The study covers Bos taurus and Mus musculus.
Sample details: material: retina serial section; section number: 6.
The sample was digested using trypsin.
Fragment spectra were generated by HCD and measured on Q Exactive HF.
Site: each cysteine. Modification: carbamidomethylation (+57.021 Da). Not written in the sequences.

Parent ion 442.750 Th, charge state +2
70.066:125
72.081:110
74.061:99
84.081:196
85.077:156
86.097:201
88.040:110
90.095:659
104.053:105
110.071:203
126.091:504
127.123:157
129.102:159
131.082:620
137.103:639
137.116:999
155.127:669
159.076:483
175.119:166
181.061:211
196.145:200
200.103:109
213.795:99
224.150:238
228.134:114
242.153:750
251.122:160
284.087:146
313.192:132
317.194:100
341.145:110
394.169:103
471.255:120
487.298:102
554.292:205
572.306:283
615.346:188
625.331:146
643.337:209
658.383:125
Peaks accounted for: none
Candidates, best first: unknown
Neutral mass: 883.485 Da